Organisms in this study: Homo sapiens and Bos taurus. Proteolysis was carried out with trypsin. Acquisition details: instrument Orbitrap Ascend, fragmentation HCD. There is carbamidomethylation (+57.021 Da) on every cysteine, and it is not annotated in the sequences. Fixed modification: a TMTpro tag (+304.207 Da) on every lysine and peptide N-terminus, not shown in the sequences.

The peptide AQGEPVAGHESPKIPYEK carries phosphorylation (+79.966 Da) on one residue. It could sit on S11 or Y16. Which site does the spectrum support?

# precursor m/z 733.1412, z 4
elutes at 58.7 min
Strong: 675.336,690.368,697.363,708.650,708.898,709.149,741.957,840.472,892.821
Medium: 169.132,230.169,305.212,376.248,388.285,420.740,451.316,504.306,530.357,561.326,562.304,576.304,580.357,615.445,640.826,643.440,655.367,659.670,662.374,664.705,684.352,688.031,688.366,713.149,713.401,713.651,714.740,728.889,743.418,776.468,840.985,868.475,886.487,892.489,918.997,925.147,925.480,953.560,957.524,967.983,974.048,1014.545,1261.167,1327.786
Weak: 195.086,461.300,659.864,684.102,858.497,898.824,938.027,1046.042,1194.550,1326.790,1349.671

Ion evidence (b14^3 at 697.363, y7^2 at 741.957 and y4 at 840.472) fits S11, not Y16. Site: S11. Peptide: AQGEPVAGHES(ph)PKIPYEK.

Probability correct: 99%
Marked peaks: 840.472 is y4, 690.368 is b4, 741.957 is y7^2, 708.898 is parent-98^4 13C, 675.336 is b11-98^2, 709.149 is parent-98^4 13C2, 697.363 is b14^3, 708.650 is parent-98^4, 1014.545 is b8, 886.487 is b6, 376.248 is b1, 451.316 is y1, 640.826 is b10^2, 504.306 is b2, 957.524 is b7, 580.357 is y2, 305.212 is whole tag, 561.326 is b3, 643.440 is internal-PKI, 662.374 is a4, 840.985 is y9-98^2, 743.418 is y3, 953.560 is y5, 659.670 is b13^3, 576.304 is b9^2, 776.468 is y8-98^2, 420.740 is y4^2, 530.357 is internal-PK, 728.889 is parent-17^4, 868.475 is b6-18, 858.497 is a6, 938.027 is y11-98^2, 1349.671 is b11-98, 195.086 is internal-GH